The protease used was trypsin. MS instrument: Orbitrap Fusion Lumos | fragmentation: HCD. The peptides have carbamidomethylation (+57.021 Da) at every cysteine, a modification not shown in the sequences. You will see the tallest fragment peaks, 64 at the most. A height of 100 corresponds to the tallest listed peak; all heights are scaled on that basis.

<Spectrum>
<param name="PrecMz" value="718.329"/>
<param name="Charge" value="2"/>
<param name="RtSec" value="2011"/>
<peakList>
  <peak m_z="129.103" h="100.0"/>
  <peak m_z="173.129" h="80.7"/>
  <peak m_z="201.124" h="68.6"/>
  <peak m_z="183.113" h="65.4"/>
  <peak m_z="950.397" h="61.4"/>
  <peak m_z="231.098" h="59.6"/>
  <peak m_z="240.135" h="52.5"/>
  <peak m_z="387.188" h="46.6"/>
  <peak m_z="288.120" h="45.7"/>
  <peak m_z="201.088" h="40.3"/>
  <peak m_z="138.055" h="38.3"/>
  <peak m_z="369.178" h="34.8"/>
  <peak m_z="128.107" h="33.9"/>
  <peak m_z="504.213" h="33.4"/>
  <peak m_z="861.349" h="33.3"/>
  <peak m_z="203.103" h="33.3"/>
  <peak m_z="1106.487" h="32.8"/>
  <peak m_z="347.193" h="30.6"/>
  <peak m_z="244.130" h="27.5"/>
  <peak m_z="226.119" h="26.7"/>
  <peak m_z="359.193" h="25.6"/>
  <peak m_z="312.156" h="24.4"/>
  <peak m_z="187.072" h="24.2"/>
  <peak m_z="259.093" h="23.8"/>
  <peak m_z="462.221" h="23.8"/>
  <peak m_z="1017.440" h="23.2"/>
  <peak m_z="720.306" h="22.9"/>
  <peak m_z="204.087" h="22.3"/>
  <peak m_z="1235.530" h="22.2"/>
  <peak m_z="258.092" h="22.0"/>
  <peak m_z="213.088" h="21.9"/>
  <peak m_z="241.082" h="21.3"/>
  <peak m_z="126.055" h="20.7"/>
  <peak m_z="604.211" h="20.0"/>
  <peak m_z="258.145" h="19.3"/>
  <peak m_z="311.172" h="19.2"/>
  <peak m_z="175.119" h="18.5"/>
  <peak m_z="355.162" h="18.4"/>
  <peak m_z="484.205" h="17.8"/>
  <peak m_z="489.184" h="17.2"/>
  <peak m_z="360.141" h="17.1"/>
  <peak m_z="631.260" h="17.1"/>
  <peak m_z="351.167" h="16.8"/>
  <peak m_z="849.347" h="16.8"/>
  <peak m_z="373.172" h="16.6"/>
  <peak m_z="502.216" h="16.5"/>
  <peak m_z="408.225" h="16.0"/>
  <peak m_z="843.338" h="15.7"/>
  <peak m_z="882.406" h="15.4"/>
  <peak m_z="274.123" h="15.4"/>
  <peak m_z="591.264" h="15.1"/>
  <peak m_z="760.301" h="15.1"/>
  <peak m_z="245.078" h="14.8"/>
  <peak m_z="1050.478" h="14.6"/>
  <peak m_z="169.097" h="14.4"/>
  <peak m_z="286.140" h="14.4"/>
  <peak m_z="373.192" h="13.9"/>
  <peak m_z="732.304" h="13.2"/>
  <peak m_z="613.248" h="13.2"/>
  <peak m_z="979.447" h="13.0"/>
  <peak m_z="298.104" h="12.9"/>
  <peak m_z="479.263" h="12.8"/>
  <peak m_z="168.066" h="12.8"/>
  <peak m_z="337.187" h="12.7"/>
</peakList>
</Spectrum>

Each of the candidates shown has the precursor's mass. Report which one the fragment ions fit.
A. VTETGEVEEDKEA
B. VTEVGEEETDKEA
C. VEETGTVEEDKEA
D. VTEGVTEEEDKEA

Choice D, VTEGVTEEEDKEA.

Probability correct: 99%
Assignments:
ion	m/z
a(2)	173.13
b(2)-18	183.11
y(2)-18	201.09
b(2)	201.12
int. GVT-18	240.14
int. GVT	258.15
int. EGV	286.14
int. TEG	288.12
b(3)-18	312.16
y(3)	347.19
int. EDK-18	355.16
a(4)	359.19
int. TEE	360.14
b(4)-18	369.18
int. EDK	373.17
b(4)	387.19
y(4)	462.22
int. TEEE	489.18
int. EEDK	502.22
y(5)	591.26
y(6)	720.31
y(7)	849.35
y(8)	950.40
y(10)	1106.49
y(11)	1235.53